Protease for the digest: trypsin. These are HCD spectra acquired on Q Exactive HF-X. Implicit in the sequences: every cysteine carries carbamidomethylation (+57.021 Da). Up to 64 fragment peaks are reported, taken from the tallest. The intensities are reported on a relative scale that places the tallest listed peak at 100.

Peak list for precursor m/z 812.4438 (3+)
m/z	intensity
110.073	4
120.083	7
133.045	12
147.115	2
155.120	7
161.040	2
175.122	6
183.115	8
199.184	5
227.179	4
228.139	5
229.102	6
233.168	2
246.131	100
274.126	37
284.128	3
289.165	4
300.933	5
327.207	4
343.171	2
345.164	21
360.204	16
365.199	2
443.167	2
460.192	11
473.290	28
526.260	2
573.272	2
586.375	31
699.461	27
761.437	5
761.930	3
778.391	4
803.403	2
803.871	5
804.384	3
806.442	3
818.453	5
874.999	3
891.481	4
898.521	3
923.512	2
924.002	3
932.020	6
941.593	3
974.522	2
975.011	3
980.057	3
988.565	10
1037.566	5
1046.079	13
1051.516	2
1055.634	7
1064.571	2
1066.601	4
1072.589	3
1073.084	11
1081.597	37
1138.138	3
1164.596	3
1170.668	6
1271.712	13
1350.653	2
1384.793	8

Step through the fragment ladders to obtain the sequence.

Precursor neutral mass is 2434.310 Da (m/z 812.4438, charge state 3+).

y series, read from the C-terminus, beginning at water plus a proton (19.018):
y1 175.122: +156.104 = R
y2 289.165: +114.043 = N
y3 360.204: +71.039 = A
y4 473.290: +113.086 = L/I
y5 586.375: +113.085 = L/I
y6 699.461: +113.086 = L/I
y8 941.593: +242.132 = a gap (could be E + L/I, or K + N, in either order)
y9 1055.634: +114.041 = N
y10 1170.668: +115.034 = D
y11 1271.712: +101.044 = T
y12 1384.793: +113.081 = L/I
Last y ion to MH+: 1050.52 = an unassigned stretch

We read the b series from the N-terminus, starting from a proton (1.007):
b2 274.126: +273.119 = a gap (could be C(+57.02) + L/I, or S + W, in either order)
b3 345.164: +71.038 = A
b4 460.192: +115.028 = D
b5 573.272: +113.080 = L/I
b 1051.516: +478.244 = an unassigned stretch
b 1164.596: +113.080 = L/I

These steps get as far as (273.119 Da)ADL(478.244 Da)LTDN(242.132 Da)LLLANR, leaving the gaps open. Read L as L or I.

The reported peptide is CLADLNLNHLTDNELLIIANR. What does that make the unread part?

Gap 273.119 -> C(+57.02)L (273.115)
Gap 478.244 -> NLNH (478.229)
Gap 242.132 -> EL (242.127)
Peptide mass: 2434.264 Da (calculated).

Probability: 99%
Fragment matches: 246.131 = a2, 1081.597 = y19++, 274.126 = b2, 586.375 = y5, 473.290 = y4, 699.461 = y6, 345.164 = b3, 360.204 = y3, 1046.079 = y18++, 1271.712 = y11, 133.045 = a1, 1073.084 = y19-NH3++, 460.192 = b4, 988.565 = y17++, 1384.793 = y12, 1055.634 = y9, 932.020 = y16++, 175.122 = y1, 1170.668 = y10, 199.184 = int LL-CO, 818.453 = y14++, 1037.566 = y18-NH3++, 803.871 = b14-NH3++, 761.437 = y13++, 228.139 = int LN, 110.073 = H immonium, 289.165 = y2, 227.179 = int LL, 1138.138 = y20++, 1164.596 = b10, 941.593 = y8, 874.999 = y15++, 980.057 = y17-NH3++, 1072.589 = y19-H2O++, 806.442 = p-H2O+++, 573.272 = b5, 923.512 = y16-NH3++, 526.260 = b9++, 1051.516 = b9, 365.199 = int LNH